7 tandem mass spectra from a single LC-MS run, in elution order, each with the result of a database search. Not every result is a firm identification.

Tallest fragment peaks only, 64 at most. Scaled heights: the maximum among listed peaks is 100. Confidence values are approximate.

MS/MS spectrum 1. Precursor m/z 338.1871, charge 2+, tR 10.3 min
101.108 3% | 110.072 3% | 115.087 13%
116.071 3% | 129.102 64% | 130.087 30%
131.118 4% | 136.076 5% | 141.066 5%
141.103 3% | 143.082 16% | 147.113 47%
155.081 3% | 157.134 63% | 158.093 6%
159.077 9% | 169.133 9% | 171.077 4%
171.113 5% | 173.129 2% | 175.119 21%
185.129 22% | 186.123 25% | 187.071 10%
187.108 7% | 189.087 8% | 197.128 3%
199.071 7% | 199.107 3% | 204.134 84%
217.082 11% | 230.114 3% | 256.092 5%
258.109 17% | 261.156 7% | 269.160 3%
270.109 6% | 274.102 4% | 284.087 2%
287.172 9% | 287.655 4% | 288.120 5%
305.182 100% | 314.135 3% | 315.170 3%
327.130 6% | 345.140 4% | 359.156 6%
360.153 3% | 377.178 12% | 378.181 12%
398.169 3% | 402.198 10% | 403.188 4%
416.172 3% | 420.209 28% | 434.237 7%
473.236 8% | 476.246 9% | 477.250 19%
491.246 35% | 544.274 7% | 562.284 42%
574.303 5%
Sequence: LAADTGK, high
Theoretical neutral mass: 674.3599 Da | Mass error: -0.4 ppm | Explained intensity: 80% | Source protein: ADP,ATP carrier protein (sesB, Q26365) | Species: Drosophila melanogaster
Fragment matches:
101.108 3% Imm-K | 110.072 3% ? | 115.087 13% int AA-CO
116.071 3% ? | 129.102 64% y1-H2O | 130.087 30% y1-NH3
131.118 4% ? | 136.076 5% ? | 141.066 5% int TG-H2O
141.103 3% ? | 143.082 16% int AA | 147.113 47% y1
155.081 3% ? | 157.134 63% a2 | 158.093 6% ?
159.077 9% int TG | 169.133 9% ? | 171.077 4% ?
171.113 5% ? | 173.129 2% ? | 175.119 21% ?
185.129 22% b2 | 186.123 25% y2-H2O | 187.071 10% int AD
187.108 7% y2-NH3 | 189.087 8% int DT-CO | 197.128 3% ?
199.071 7% int DT-H2O | 199.107 3% ? | 204.134 84% y2
217.082 11% int DT | 230.114 3% ? | 256.092 5% int DTG-H2O
258.109 17% int AAD | 261.156 7% ? | 269.160 3% ?
270.109 6% int ADT-H2O | 274.102 4% int DTG | 284.087 2% ?
287.172 9% y3-H2O | 287.655 4% ? | 288.120 5% int ADT
305.182 100% y3 | 314.135 3% ? | 315.170 3% ?
327.130 6% ? | 345.140 4% int ADTG | 359.156 6% int AADT
360.153 3% ? | 377.178 12% ? | 378.181 12% ?
398.169 3% ? | 402.198 10% y4-H2O | 403.188 4% ?
416.172 3% ? | 420.209 28% y4 | 434.237 7% ?
473.236 8% y5-H2O | 476.246 9% ? | 477.250 19% ?
491.246 35% y5 | 544.274 7% y6-H2O | 562.284 42% y6
574.303 5% ?

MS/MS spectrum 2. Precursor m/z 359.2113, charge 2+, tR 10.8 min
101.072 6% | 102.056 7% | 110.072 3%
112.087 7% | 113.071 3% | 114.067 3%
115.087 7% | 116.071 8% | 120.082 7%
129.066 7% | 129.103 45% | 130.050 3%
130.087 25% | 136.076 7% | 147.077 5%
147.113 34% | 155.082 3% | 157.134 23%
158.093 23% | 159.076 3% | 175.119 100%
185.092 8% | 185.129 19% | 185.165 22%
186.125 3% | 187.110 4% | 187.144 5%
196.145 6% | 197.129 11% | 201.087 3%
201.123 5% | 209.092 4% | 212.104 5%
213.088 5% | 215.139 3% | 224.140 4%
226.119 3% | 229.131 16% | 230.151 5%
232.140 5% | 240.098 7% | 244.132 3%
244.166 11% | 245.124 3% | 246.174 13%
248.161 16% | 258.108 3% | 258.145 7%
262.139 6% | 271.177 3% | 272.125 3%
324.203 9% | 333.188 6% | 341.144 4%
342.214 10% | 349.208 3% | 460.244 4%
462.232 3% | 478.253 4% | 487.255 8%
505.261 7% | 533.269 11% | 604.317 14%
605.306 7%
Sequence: no confident match

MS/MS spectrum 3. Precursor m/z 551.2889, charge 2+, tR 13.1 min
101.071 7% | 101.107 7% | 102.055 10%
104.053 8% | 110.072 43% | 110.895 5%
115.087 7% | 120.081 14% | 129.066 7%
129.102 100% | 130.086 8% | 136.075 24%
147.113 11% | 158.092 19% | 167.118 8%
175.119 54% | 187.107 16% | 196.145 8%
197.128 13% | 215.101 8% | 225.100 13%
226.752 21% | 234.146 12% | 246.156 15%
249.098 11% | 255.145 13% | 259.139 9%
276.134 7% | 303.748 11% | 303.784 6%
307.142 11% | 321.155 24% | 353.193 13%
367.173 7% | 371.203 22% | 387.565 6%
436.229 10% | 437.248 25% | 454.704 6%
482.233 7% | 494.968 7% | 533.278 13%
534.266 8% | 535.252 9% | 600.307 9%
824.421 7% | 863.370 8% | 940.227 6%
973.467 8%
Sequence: KMEITQHSK, high
Theoretical neutral mass: 1100.5648 Da | Mass error: -1.4 ppm | Explained intensity: 40% | Source protein: Large ribosomal subunit protein eL43 (RpL37A, Q9VMU4) | Species: Drosophila melanogaster
Fragment matches:
101.071 7% Imm-Q | 101.107 7% a1 | 102.055 10% Imm-E
104.053 8% Imm-M | 110.072 43% Imm-H | 110.895 5% ?
115.087 7% ? | 120.081 14% ? | 129.066 7% ?
129.102 100% y1-H2O | 130.086 8% y1-NH3 | 136.075 24% ?
147.113 11% y1 | 158.092 19% ? | 167.118 8% ?
175.119 54% ? | 187.107 16% ? | 196.145 8% ?
197.128 13% ? | 215.101 8% ? | 225.100 13% ?
226.752 21% ? | 234.146 12% y2 | 246.156 15% ?
249.098 11% ? | 255.145 13% ? | 259.139 9% ?
276.134 7% ? | 303.748 11% ? | 303.784 6% ?
307.142 11% ? | 321.155 24% ? | 353.193 13% y3-H2O
367.173 7% int TQH | 371.203 22% y3 | 387.565 6% ?
436.229 10% ? | 437.248 25% ? | 454.704 6% ?
482.233 7% y4-NH3 | 494.968 7% ? | 533.278 13% ?
534.266 8% ? | 535.252 9% ? | 600.307 9% y5
824.421 7% y7-H2O | 863.370 8% ? | 940.227 6% ?
973.467 8% y8

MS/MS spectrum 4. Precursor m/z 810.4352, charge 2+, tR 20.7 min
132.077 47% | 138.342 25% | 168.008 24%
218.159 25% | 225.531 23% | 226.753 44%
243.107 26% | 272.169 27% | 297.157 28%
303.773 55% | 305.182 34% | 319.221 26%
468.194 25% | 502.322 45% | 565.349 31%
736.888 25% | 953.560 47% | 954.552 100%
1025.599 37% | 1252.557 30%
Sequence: NQGPAQAPQISQKPR, low
Fragment matches:
132.077 47% ? | 138.342 25% ? | 168.008 24% ?
218.159 25% ? | 225.531 23% ? | 226.753 44% ?
243.107 26% b2 | 272.169 27% y2 | 297.157 28% ?
303.773 55% ? | 305.182 34% ? | 319.221 26% ?
468.194 25% ? | 502.322 45% ? | 565.349 31% ?
736.888 25% ? | 953.560 47% y8 | 954.552 100% ?
1025.599 37% ? | 1252.557 30% ?

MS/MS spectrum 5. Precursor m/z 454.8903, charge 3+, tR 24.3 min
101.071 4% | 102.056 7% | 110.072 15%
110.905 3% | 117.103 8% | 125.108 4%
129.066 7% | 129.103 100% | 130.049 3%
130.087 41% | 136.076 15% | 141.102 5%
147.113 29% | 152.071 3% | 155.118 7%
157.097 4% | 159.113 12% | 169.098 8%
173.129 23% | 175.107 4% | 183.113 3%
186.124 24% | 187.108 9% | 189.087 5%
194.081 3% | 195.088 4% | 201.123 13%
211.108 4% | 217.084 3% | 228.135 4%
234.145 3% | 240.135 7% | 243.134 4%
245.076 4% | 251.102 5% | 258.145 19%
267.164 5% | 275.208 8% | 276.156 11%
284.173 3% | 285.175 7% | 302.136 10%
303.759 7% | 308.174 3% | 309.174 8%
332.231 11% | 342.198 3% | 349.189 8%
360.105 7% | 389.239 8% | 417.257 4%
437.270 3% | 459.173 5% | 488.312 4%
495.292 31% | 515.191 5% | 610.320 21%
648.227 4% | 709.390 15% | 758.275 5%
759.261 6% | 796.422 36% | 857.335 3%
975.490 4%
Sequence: VQC[+57.0215]KDEDVLEK, high
Theoretical neutral mass: 1361.6497 Da | Mass error: -0.4 ppm | Explained intensity: 36% | Source protein: GEO08217p1 (Dmel\CG31313, Q8SZN1) | Species: Drosophila melanogaster
Fragment matches:
101.071 4% Imm-Q | 102.056 7% Imm-E | 110.072 15% ?
110.905 3% ? | 117.103 8% ? | 125.108 4% ?
129.066 7% ? | 129.103 100% y1-H2O | 130.049 3% ?
130.087 41% y1-NH3 | 136.076 15% ? | 141.102 5% ?
147.113 29% y1 | 152.071 3% ? | 155.118 7% ?
157.097 4% ? | 159.113 12% ? | 169.098 8% ?
173.129 23% ? | 175.107 4% ? | 183.113 3% ?
186.124 24% ? | 187.108 9% ? | 189.087 5% ?
194.081 3% ? | 195.088 4% ? | 201.123 13% ?
211.108 4% b2-NH3 | 217.084 3% ? | 228.135 4% b2
234.145 3% ? | 240.135 7% ? | 243.134 4% ?
245.076 4% ? | 251.102 5% ? | 258.145 19% y2-H2O
267.164 5% ? | 275.208 8% ? | 276.156 11% y2
284.173 3% ? | 285.175 7% ? | 302.136 10% ?
303.759 7% ? | 308.174 3% ? | 309.174 8% ?
332.231 11% ? | 342.198 3% ? | 349.189 8% ?
360.105 7% ? | 389.239 8% y3 | 417.257 4% ?
437.270 3% ? | 459.173 5% ? | 488.312 4% y4
495.292 31% ? | 515.191 5% ? | 610.320 21% ?
648.227 4% ? | 709.390 15% ? | 758.275 5% ?
759.261 6% ? | 796.422 36% ? | 857.335 3% b7-H2O
975.490 4% y8
Likely interfering peptide: LSVDYGKK, charge 2, m/z 455.26; its peaks: 201.123 -> b2 | 275.208 -> y2 | 332.231 -> y3 | 495.292 -> y4 | 610.320 -> y5 | 709.390 -> y6 | 796.422 -> y7

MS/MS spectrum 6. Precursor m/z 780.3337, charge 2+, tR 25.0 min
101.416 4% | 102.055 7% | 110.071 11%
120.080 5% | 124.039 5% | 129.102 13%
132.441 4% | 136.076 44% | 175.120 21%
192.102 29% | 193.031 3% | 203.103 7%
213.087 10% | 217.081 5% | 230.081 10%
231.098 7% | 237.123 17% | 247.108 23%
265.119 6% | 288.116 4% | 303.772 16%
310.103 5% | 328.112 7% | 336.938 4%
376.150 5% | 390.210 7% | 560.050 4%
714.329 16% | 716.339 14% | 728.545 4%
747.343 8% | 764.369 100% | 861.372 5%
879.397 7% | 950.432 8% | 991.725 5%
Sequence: YTETDADPYNSQR, very high
Theoretical neutral mass: 1558.6536 Da | Mass error: -0.5 ppm | Explained intensity: 63%
Fragment matches:
101.416 4% ? | 102.055 7% Imm-E | 110.071 11% ?
120.080 5% ? | 124.039 5% ? | 129.102 13% ?
132.441 4% ? | 136.076 44% Imm-Y | 175.120 21% y1
192.102 29% ? | 193.031 3% ? | 203.103 7% int TE-CO
213.087 10% int DP | 217.081 5% int TD | 230.081 10% ?
231.098 7% int TE | 237.123 17% a2 | 247.108 23% b2-H2O
265.119 6% b2 | 288.116 4% ? | 303.772 16% ?
310.103 5% ? | 328.112 7% ? | 336.938 4% ?
376.150 5% b3-H2O | 390.210 7% y3 | 560.050 4% ?
714.329 16% ? | 716.339 14% ? | 728.545 4% ?
747.343 8% y6-NH3 | 764.369 100% y6 | 861.372 5% ?
879.397 7% y7 | 950.432 8% y8 | 991.725 5% ?

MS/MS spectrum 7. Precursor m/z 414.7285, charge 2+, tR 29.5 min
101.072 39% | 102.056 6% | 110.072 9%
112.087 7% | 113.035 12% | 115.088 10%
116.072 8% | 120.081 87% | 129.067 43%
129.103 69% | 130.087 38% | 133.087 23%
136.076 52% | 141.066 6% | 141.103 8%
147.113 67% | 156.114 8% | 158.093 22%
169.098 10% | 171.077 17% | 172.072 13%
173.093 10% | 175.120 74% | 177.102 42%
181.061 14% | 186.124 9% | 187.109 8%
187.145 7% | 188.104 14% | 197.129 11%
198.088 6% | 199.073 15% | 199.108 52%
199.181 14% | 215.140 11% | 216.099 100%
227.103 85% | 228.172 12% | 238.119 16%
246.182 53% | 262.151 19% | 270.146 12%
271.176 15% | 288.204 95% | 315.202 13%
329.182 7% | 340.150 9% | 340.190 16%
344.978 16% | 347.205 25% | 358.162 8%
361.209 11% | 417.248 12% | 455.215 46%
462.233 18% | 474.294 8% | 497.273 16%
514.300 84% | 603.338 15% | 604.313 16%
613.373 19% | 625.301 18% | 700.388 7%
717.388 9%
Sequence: TNVPEIR, high
Theoretical neutral mass: 827.4501 Da | Mass error: -9.2 ppm | Explained intensity: 31%
Fragment matches:
101.072 39% ? | 102.056 6% Imm-E | 110.072 9% ?
112.087 7% Imm-R-NH3 | 113.035 12% ? | 115.088 10% ?
116.072 8% ? | 120.081 87% ? | 129.067 43% ?
129.103 69% ? | 130.087 38% ? | 133.087 23% ?
136.076 52% ? | 141.066 6% ? | 141.103 8% ?
147.113 67% ? | 156.114 8% ? | 158.093 22% y1-NH3
169.098 10% ? | 171.077 17% ? | 172.072 13% ?
173.093 10% ? | 175.120 74% y1 | 177.102 42% ?
181.061 14% ? | 186.124 9% ? | 187.109 8% ?
187.145 7% ? | 188.104 14% a2 | 197.129 11% ?
198.088 6% b2-H2O | 199.073 15% b2-NH3 | 199.108 52% ?
199.181 14% ? | 215.140 11% ? | 216.099 100% b2
227.103 85% ? | 228.172 12% ? | 238.119 16% ?
246.182 53% ? | 262.151 19% ? | 270.146 12% ?
271.176 15% y2-NH3 | 288.204 95% y2 | 315.202 13% ?
329.182 7% ? | 340.150 9% ? | 340.190 16% int PEI
344.978 16% ? | 347.205 25% ? | 358.162 8% ?
361.209 11% ? | 417.248 12% y3 | 455.215 46% ?
462.233 18% ? | 474.294 8% ? | 497.273 16% y4-NH3
514.300 84% y4 | 603.338 15% ? | 604.313 16% ?
613.373 19% y5 | 625.301 18% ? | 700.388 7% ?
717.388 9% ?

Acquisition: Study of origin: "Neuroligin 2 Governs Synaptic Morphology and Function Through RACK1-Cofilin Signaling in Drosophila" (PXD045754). Organism of origin: Drosophila melanogaster. The study asks how Drosophila Neuroligin 2 (DNlg2) controls F-actin assembly at the neuromuscular junction. Mass spectrometry was used to find DNlg2-interacting proteins. One experiment used GFP-Trap pull-down of EGFP-tagged DNlg2 against a GFP-only control. The other used GST pull-downs of the extracellular and intracellular DNlg2 fragments incubated with adult fly head lysate. Conditions of this sample: extract: affinity pull-down. Digestion of the proteins employed trypsin. The spectra come from Q Exactive, and fragmentation was by HCD.